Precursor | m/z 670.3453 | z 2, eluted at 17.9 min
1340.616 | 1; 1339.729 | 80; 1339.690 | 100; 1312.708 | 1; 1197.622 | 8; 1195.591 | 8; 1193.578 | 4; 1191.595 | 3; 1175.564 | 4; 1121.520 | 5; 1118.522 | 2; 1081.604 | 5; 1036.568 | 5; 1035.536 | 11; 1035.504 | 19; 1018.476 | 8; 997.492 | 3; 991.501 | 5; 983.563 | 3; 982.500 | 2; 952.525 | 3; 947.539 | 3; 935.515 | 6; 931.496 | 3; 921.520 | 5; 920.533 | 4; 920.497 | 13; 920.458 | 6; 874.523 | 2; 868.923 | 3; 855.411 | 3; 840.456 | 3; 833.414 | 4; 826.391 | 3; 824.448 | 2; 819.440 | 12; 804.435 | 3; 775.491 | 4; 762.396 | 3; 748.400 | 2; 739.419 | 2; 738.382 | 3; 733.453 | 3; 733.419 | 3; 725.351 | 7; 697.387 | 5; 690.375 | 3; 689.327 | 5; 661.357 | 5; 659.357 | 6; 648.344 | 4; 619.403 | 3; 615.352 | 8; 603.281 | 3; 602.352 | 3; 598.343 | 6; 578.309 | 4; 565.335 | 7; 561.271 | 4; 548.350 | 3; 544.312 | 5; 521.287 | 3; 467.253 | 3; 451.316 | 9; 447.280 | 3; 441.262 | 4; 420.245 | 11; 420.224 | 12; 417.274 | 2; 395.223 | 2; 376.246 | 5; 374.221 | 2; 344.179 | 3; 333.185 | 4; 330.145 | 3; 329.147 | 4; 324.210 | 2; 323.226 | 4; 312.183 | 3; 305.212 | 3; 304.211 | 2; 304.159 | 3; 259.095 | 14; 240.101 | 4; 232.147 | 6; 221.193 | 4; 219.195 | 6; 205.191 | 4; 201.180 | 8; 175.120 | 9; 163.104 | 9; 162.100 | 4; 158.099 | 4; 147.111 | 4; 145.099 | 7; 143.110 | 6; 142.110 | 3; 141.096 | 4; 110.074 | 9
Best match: [+304.2054]-DTGFPLTER (0.90)
PTMs: an iTRAQ 8-plex tag on the N-terminus
Calculated mass: 1338.7086 Da
Error: -24.3 ppm
Explained intensity: 25%
Backbone bonds with an ion: 7 of 8
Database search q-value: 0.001
Residues the ladder does not order: P5-L6
Fragment assignments:
ion	m/z
y1+	175.120
y2+	304.159
intact tag	305.212
b1+	420.245
b2+	521.287
b3+	578.309
y5+	615.352
prec-H2O++	661.357
b5-H2O+	804.435
y7+	819.440
y8+	920.497
b6+	935.515
b7+	1036.568
prec+	1339.729

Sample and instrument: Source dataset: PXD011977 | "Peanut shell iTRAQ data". The sample was taken from Arachis hypogaea. Recorded for this sample: run type: fraction series; material: shell; extract: high-pH reversed-phase peptide fraction; itraq channels: mixed treatment conditions. Peptides were generated by digestion with trypsin. Data acquired on TripleTOF 5600.